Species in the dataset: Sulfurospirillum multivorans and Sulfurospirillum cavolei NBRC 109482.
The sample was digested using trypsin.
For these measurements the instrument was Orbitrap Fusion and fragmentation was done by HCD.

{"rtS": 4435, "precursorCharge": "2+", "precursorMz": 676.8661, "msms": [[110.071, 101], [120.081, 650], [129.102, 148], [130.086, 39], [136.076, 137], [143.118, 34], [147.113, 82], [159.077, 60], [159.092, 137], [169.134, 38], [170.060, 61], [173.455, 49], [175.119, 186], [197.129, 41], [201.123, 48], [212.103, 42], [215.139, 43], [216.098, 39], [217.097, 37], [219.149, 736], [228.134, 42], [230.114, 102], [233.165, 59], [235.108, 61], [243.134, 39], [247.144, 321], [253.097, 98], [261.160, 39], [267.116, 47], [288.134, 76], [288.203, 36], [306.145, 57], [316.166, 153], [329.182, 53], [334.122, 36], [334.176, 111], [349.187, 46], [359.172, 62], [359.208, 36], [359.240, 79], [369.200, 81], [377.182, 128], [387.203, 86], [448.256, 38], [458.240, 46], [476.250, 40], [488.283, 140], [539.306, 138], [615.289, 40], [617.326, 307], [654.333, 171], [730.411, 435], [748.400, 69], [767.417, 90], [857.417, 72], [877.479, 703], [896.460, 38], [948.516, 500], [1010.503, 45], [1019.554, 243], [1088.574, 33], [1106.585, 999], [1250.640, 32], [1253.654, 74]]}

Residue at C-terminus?
That is arginine (R).

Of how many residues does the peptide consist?
12 residues long.

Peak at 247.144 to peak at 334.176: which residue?
Observed 87.032, residue mass 87.032, matched to serine (S).

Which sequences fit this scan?
VFSAAFIEEALR, probability 99%

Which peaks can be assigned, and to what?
{"y10": 1106.585, "a2": 219.149, "y7": 877.479, "immonium F": 120.081, "y8": 948.516, "y6": 730.411, "b2": 247.144, "y5": 617.326, "y9": 1019.554, "y1": 175.119, "b3-H2O": 316.166, "y4": 488.283, "internal FSAA": 377.182, "b3": 334.176, "internal SAA": 230.114, "b4-H2O": 387.203, "y3": 359.240, "internal FSA-H2O": 288.134, "y11": 1253.654, "internal FS": 235.108, "internal SA": 159.077, "internal FI-CO": 233.165, "internal FSA": 306.145, "b5-H2O": 458.240, "internal IE-CO": 215.139, "internal SAA-H2O": 212.103, "b5": 476.250, "internal IE": 243.134, "internal FI": 261.160, "a5": 448.256, "internal FS-H2O": 217.097, "y2": 288.203, "y10-H2O": 1088.574}

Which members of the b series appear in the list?
b2, b3 and b5.

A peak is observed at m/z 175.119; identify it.
At m/z 175.119: y1, corresponding to the last residue (R), charge 1+.

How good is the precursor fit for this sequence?
The error is +3.0 ppm, given a calculated m/z of 676.8641.